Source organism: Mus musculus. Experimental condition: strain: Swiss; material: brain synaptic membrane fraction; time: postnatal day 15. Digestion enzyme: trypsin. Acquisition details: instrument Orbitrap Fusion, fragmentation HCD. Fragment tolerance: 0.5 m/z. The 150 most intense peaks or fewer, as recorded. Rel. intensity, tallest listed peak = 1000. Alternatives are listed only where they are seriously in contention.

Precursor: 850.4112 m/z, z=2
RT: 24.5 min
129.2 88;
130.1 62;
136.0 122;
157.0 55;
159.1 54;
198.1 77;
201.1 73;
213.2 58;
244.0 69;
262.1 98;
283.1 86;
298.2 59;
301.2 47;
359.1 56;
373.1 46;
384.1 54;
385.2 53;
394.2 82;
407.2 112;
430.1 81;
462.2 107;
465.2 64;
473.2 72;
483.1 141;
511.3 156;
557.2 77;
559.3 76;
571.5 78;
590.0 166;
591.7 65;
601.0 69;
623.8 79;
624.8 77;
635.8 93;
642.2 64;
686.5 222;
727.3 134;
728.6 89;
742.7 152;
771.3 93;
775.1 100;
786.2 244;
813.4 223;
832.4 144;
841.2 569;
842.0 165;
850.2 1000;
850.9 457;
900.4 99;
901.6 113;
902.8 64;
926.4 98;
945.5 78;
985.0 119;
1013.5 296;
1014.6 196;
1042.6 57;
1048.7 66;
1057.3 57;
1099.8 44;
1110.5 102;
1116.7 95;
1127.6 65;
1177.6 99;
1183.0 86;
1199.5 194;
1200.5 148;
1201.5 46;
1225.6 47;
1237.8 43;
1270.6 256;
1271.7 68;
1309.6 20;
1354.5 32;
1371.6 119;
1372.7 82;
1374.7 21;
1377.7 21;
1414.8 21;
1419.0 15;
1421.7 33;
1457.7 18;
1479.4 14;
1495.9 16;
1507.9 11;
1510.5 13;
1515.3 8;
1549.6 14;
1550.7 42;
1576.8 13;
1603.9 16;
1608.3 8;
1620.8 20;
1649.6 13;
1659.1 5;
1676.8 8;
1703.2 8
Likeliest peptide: AGSITAWSAQHQAESR - 99%
Mods: none; Formula: C71H110N24O25; Calculated monoisotopic mass: 1698.8074 Da; Intensity explained: 41%; Source protein: RIKEN cDNA B630019K06 gene (B630019K06Rik, Q7TNS5)
Matched peaks: [(841.2, "precursor-H2O++"), (1013.5, "y9"), (1270.6, "y11"), (786.2, "y14++"), (686.5, "y12++"), (1014.6, "y9 isotope"), (1199.5, "y10"), (1200.5, "y10 isotope"), (483.1, "b6-H2O"), (727.3, "y6"), (1371.6, "y12"), (462.2, "y4"), (1110.5, "b11"), (926.4, "y8"), (262.1, "y2"), (635.8, "y11++"), (129.2, "b2"), (1372.7, "y12 isotope"), (430.1, "b5"), (945.5, "a10"), (198.1, "b3-H2O"), (473.2, "a6"), (244.0, "y2-H2O"), (1271.7, "y11 isotope"), (159.1, "imm. W"), (301.2, "a4"), (373.1, "y3-H2O"), (1421.7, "b14-NH3"), (1354.5, "y12-NH3"), (1309.6, "b13")]